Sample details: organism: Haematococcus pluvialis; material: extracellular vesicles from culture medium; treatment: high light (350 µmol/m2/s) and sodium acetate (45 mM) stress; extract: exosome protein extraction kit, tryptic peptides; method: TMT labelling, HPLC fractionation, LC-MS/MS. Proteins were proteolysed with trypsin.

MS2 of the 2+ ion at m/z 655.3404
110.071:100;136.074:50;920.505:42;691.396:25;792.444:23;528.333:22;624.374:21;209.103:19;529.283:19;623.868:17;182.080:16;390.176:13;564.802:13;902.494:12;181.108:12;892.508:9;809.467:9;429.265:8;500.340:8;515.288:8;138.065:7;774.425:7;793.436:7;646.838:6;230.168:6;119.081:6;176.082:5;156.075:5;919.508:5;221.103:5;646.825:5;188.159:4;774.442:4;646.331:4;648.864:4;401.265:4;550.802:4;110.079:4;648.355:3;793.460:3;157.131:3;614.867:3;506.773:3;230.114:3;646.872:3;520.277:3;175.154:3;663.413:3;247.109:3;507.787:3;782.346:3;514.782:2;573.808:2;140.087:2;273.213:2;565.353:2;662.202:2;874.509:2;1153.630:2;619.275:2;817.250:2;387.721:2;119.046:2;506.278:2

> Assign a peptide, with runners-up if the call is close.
{"[TMT6plex]-AQVYTQHAY": 0.99}

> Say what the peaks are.
110.071 (Imm-H); 136.074 (Imm-Y); 181.108 (internal HA-CO); 182.080 (y1); 209.103 (internal HA); 230.114 (internal TQ); 230.168 (whole tag); 273.213 (a1); 390.176 (y3); 429.265 (b2); 500.340 (a3); 520.277 (b7-H2O²⁺); 528.333 (b3); 529.283 (b7²⁺); 564.802 (b8²⁺); 646.331 (prec-H2O²⁺); 646.825 (prec-NH3²⁺); 646.838 (prec-H2O²⁺ iso1); 691.396 (b4); 782.346 (y6); 792.444 (b5); 892.508 (a6); 902.494 (b6-H2O); 920.505 (b6)

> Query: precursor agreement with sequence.
The theoretical value, m/z 655.3405, yields a relative error of -0.2 ppm.

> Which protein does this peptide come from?
Proteasome subunit alpha type (HaLaN_01588, A0A699YJ26, Haematococcus lacustris), residues 62 to 70.